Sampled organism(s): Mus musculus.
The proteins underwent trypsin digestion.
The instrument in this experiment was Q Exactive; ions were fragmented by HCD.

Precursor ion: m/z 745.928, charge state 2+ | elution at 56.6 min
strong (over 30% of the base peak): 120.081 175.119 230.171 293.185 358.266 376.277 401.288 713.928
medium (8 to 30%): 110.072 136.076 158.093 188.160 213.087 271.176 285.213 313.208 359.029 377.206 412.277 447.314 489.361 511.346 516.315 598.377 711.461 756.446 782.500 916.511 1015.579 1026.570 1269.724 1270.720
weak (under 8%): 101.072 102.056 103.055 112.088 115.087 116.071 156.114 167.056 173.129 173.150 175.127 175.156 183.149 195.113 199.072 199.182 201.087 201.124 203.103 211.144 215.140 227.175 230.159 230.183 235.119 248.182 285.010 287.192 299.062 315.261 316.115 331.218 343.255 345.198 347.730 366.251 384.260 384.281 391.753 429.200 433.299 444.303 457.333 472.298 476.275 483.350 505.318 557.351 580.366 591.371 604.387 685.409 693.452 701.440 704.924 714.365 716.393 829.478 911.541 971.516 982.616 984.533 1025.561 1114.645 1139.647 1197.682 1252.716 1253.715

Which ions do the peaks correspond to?
imm(E) 102.056, imm(R-NH3) 112.088, y1-NH3 158.093, y1 175.119, cleaved tag 230.171, y2-NH3 271.176, b1 377.206, y3-NH3 384.260, y3 401.288, b2-CH4SO 412.277, b2 476.275, b3-CH4SO 511.346, y4 516.315, b4-CH4SO 598.377, b5-CH4SO 711.461, p-CH4SO²⁺ 713.928, y6 716.393, b6-CH4SO 782.500, y7 829.478, b7-CH4SO 911.541, y8 916.511, y9 1015.579, b8-CH4SO 1026.570, y10 1114.645, b9-CH4SO 1139.647

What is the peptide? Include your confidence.
(tmt)-M(ox)VVSIAEDLLR
Chance of being right: 99%

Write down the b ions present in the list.
b1 and b2.

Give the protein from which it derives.
HEAT repeat-containing protein 5B (Heatr5b, Q8C547), residues 529 to 539.